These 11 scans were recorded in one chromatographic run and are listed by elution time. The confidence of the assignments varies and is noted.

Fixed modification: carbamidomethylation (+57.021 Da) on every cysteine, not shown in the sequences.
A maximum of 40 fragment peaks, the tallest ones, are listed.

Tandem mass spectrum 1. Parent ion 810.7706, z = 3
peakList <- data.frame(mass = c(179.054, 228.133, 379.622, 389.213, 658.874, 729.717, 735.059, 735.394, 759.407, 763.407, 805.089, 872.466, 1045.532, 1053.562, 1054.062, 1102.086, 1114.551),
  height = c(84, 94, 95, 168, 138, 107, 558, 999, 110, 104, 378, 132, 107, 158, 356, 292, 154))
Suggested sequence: VGAPPKNNKPANKNQNQIQNQK [60%]
Explained peaks: 228.133 [b3] | 389.213 [y3] | 658.874 [b13++] | 735.059 [y19+++] | 735.394 [y19+++ iso1] | 805.089 [precursor-NH3+++] | 872.466 [y7] | 1053.562 [y18++] | 1054.062 [y18++ iso1] | 1102.086 [y19++] | 1114.551 [y9]

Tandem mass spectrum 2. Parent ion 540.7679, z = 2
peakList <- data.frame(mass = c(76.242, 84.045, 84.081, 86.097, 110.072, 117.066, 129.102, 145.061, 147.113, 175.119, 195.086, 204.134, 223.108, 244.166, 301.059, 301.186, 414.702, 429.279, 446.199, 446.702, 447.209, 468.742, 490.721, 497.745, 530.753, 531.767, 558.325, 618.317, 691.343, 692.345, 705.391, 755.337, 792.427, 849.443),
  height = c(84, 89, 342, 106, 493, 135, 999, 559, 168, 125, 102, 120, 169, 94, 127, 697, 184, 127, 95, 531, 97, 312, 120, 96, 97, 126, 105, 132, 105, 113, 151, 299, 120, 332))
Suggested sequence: SGSGSFEKPGK [99%]
Explained peaks: 84.045 [imm(E-H2O)] | 84.081 [imm(K-NH3)] | 117.066 [a2] | 129.102 [y1-H2O] | 145.061 [b2] | 147.113 [y1] | 204.134 [y2] | 301.186 [y3] | 429.279 [y4] | 468.742 [y9++] | 531.767 [precursor-H2O++] | 558.325 [y5] | 705.391 [y6] | 792.427 [y7] | 849.443 [y8]

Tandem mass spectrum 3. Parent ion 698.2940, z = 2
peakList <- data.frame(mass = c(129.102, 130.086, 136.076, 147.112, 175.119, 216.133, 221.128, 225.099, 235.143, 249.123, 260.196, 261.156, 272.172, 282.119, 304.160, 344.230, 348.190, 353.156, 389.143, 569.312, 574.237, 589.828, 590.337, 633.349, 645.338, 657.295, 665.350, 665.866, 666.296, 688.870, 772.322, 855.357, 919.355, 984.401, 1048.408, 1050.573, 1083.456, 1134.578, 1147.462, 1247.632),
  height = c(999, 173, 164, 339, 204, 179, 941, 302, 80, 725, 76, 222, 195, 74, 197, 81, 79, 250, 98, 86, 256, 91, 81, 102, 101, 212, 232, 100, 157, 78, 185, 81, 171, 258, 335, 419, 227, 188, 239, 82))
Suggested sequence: TFVEM(+15.99)DSHEER [99%]
Explained peaks: 175.119 [y1] | 221.128 [a2] | 249.123 [b2] | 304.160 [y2] | 348.190 [b3] | 574.237 [y9++] | 657.295 [y5] | 666.296 [precursor-CH4SO++] | 772.322 [y6] | 855.357 [y7-CH4SO] | 919.355 [y7] | 984.401 [y8-CH4SO] | 1048.408 [y8] | 1147.462 [y9]

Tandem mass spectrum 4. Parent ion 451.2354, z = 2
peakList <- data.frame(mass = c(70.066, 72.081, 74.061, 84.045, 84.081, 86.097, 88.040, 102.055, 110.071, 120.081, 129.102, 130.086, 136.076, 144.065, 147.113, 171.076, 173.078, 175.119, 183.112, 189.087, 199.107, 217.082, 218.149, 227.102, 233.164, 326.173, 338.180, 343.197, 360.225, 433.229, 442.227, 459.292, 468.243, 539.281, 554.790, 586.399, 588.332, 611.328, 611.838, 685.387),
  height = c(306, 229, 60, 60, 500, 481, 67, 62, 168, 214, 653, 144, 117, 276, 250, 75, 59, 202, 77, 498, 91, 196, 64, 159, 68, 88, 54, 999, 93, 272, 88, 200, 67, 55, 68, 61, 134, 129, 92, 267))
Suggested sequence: DTPEVAAAK [99%]
Explained peaks: 70.066 [imm(P)] | 72.081 [imm(V)] | 74.061 [imm(T)] | 84.045 [imm(E-H2O)] | 84.081 [imm(K-NH3)] | 88.040 [a1] | 102.055 [imm(E)] | 129.102 [y1-H2O] | 130.086 [y1-NH3] | 147.113 [y1] | 189.087 [a2] | 199.107 [int(TP)] | 217.082 [b2] | 218.149 [y2] | 227.102 [int(PE)] | 326.173 [int(PEV)] | 343.197 [y7++] | 360.225 [y4] | 442.227 [precursor-H2O++] | 459.292 [y5] | 468.243 [int(PEVAA)] | 539.281 [int(PEVAAA)] | 588.332 [y6] | 685.387 [y7]

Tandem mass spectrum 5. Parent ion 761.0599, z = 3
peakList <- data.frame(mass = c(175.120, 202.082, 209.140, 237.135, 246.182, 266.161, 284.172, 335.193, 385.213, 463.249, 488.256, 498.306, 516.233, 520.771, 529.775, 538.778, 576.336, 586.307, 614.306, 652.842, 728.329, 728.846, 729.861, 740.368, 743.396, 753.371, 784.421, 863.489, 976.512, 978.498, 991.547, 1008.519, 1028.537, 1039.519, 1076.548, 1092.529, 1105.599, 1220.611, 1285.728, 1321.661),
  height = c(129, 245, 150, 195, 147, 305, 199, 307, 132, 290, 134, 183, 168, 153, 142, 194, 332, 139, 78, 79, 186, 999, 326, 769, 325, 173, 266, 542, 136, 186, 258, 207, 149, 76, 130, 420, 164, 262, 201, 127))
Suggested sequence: HKHTQELTTINEQM(+15.99)DALKK [90%]
Explained peaks: 266.161 [b2] | 385.213 [b3-H2O] | 488.256 [b8++] | 529.775 [b9-H2O++] | 538.778 [b9++] | 586.307 [b10-H2O++] | 614.306 [b5-H2O] | 976.512 [y17-CH4SO++] | 978.498 [y8] | 1008.519 [y17++] | 1028.537 [y9-CH4SO] | 1076.548 [b9] | 1092.529 [y9]
Probable second peptide in the scan: SNTDNQTSVIQSTK, charge 2, m/z 761.87; its peaks: 202.082 [b2] | 335.193 [y3] | 463.249 [y4] | 576.336 [y5] | 863.489 [y8] | 991.547 [y9] | 1220.611 [y11] | 1321.661 [y12]

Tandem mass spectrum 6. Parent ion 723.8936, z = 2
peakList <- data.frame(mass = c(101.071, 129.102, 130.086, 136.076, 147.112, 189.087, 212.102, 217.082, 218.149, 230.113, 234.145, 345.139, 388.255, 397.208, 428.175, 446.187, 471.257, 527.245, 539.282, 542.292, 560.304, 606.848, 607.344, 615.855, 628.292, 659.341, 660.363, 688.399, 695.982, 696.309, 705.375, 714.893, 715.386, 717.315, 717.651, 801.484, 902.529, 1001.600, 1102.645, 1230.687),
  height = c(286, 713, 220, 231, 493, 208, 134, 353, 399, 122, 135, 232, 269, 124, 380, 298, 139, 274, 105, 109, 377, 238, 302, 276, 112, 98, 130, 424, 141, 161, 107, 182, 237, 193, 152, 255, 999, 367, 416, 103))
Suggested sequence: SEQTVTIKGDGIAK [99%]
Explained peaks: 101.071 [imm(Q)] | 129.102 [y1-H2O] | 130.086 [y1-NH3] | 147.112 [y1] | 189.087 [a2] | 212.102 [int(QT-H2O)] | 217.082 [b2] | 218.149 [y2] | 230.113 [int(QT)] | 345.139 [b3] | 388.255 [y4] | 428.175 [b4-H2O] | 446.187 [b4] | 527.245 [b5-H2O] | 542.292 [y6-H2O] | 560.304 [y6] | 606.848 [y12-H2O++] | 607.344 [y12-NH3++] | 615.855 [y12++] | 628.292 [b6-H2O] | 688.399 [y7] | 714.893 [precursor-H2O++] | 715.386 [precursor-NH3++] | 801.484 [y8] | 902.529 [y9] | 1001.600 [y10] | 1102.645 [y11]

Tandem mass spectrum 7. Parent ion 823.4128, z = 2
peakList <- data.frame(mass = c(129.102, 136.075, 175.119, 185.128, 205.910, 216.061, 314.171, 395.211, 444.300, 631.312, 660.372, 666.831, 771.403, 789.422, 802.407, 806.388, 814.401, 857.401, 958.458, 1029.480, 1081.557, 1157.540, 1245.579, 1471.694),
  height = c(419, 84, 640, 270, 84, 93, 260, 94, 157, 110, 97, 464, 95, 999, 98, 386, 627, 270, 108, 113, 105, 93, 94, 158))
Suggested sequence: LAEASQAADESERIR [99%]
Explained peaks: 175.119 [y1] | 185.128 [b2] | 314.171 [b3] | 444.300 [y3] | 631.312 [y11++] | 660.372 [y5] | 666.831 [y12++] | 771.403 [y6-H2O] | 789.422 [y6] | 814.401 [precursor-H2O++] | 857.401 [b9] | 958.458 [y8-NH3] | 1029.480 [y9-NH3] | 1157.540 [y10-NH3] | 1471.694 [b14]

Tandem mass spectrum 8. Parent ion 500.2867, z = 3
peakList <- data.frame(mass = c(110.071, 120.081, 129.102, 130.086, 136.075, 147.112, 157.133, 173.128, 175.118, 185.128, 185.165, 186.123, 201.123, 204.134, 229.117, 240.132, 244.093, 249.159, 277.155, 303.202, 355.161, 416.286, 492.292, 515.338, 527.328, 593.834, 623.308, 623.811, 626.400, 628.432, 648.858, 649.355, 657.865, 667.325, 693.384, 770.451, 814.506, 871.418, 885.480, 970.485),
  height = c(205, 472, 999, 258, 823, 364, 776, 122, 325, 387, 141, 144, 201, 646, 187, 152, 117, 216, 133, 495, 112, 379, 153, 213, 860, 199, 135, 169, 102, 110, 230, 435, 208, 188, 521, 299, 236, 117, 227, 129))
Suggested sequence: LAQDEKADLVIVGK [99%]
Explained peaks: 129.102 [y1-H2O] | 130.086 [y1-NH3] | 147.112 [y1] | 157.133 [a2] | 185.128 [b2] | 186.123 [y2-H2O] | 201.123 [int(DL-CO)] | 204.134 [y2] | 229.117 [int(DL)] | 244.093 [int(QD)] | 303.202 [y3] | 416.286 [y4] | 593.834 [y11++] | 628.432 [y6] | 648.858 [y12-H2O++] | 649.355 [y12-NH3++] | 657.865 [y12++] | 693.384 [y13++] | 814.506 [y8] | 871.418 [b8]

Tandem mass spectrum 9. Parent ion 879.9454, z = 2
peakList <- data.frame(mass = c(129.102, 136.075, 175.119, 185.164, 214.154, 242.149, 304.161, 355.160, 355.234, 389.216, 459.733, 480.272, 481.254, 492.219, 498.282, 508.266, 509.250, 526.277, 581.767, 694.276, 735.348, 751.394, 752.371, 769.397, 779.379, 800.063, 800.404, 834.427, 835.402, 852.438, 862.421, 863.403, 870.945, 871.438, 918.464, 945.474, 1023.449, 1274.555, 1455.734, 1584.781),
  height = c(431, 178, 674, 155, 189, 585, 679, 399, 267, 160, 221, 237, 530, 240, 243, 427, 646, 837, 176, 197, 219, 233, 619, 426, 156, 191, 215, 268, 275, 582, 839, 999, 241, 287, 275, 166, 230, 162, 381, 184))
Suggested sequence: IQLLEEDLERSEER [90%]
Explained peaks: 175.119 [y1] | 214.154 [a2] | 242.149 [b2] | 304.161 [y2] | 355.234 [b3] | 459.733 [y7++] | 581.767 [y9++] | 870.945 [precursor-H2O++] | 871.438 [precursor-NH3++] | 918.464 [y7] | 1274.555 [y10-NH3] | 1455.734 [b12] | 1584.781 [b13]

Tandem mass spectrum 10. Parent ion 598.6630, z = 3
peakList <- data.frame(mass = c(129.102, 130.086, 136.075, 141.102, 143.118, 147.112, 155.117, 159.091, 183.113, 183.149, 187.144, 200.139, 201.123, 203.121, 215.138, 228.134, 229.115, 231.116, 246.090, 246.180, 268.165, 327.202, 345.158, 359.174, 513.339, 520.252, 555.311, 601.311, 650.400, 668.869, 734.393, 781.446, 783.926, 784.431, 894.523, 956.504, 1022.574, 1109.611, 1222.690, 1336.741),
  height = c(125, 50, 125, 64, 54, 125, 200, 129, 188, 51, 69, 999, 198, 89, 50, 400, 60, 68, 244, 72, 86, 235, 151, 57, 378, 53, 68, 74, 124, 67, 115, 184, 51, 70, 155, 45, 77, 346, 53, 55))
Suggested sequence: NLVMNISQLMHPGIVK [99%]
Explained peaks: 129.102 [y1-H2O] | 130.086 [y1-NH3] | 147.112 [y1] | 183.113 [int(IS-H2O)] | 200.139 [a2] | 201.123 [int(IS)] | 203.121 [int(VM-CO)] | 228.134 [b2] | 231.116 [int(VM)] | 246.090 [int(MN)] | 246.180 [y2] | 268.165 [int(PGI)] | 327.202 [b3] | 345.158 [int(VMN)] | 359.174 [int(MNI)] | 513.339 [y5] | 555.311 [y10++] | 650.400 [y6] | 668.869 [y12++] | 734.393 [y13++] | 781.446 [y7] | 783.926 [y14++] | 784.431 [y14++ iso1] | 894.523 [y8] | 1022.574 [y9] | 1109.611 [y10] | 1222.690 [y11] | 1336.741 [y12]

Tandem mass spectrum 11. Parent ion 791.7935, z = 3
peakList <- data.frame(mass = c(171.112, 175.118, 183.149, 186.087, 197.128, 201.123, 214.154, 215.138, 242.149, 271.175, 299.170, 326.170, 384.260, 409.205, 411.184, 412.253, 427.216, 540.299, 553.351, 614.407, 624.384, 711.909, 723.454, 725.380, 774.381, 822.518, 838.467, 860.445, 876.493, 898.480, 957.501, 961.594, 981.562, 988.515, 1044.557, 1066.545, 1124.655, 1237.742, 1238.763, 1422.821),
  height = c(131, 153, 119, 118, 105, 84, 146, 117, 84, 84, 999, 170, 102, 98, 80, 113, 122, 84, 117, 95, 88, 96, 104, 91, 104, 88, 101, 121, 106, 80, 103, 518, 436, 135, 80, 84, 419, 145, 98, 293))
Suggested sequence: LGQLPLDTIGQIYPHLLLAAAR [99%]
Explained peaks: 171.112 [b2] | 175.118 [y1] | 186.087 [int(GQ)] | 197.128 [int(TI-H2O)] | 214.154 [int(QL-CO)] | 215.138 [int(TI)] | 242.149 [int(QL)] | 271.175 [a3] | 299.170 [b3] | 326.170 [int(PLD)] | 384.260 [a4] | 412.253 [b4] | 427.216 [int(PLDT)] | 540.299 [int(PLDTI)] | 711.909 [y13++] | 838.467 [b8] | 876.493 [y16++] | 961.594 [y9] | 981.562 [y18++] | 1124.655 [y10] | 1237.742 [y11] | 1422.821 [y13]

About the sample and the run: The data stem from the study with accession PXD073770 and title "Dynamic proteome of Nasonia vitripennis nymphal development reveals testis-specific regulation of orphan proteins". organism=Nasonia vitripennis. The sample was digested using trypsin. Run on Q Exactive HF.